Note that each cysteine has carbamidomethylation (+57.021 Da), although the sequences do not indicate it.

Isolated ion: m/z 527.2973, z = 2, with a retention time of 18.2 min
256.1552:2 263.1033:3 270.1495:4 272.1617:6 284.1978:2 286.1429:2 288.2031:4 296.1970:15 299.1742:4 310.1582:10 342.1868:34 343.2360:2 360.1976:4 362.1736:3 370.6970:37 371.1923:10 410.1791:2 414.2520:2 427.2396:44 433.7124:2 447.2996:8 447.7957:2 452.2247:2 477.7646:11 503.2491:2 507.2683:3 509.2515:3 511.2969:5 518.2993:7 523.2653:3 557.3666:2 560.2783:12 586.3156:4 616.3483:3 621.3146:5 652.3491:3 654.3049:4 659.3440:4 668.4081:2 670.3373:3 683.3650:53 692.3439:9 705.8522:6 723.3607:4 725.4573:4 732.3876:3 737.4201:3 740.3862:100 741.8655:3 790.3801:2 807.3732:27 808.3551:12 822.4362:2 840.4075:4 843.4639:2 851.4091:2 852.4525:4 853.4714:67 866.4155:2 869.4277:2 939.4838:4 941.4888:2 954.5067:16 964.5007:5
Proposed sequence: VTLGPK[Biotin]GR - 75% or anything else - 25%
Explained peaks: TLG internal 272.1617, b3-H2O 296.1970, y4++ 342.1868, y5++ 370.6970, y6++ 427.2396, y7++ 477.7646, GPK[Biotin] internal 509.2515, y3 586.3156, y4 683.3650, y5-NH3 723.3607, y5 740.3862, y6 853.4714

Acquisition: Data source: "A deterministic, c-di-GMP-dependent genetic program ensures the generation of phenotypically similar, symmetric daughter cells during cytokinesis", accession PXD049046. The biological source of the sample is Myxococcus xanthus. Conditions of this sample: material: cells; treatment: biotin 100 µM and cephalexin 35 µg/ml; time: 4 h; medium: 1% CTT liquid medium; extract: streptavidin enrichment of biotinylated proteins, on-bead tryptic digest. Proteins were subjected to digestion with trypsin. These are HCD spectra acquired on Orbitrap Exploris 480.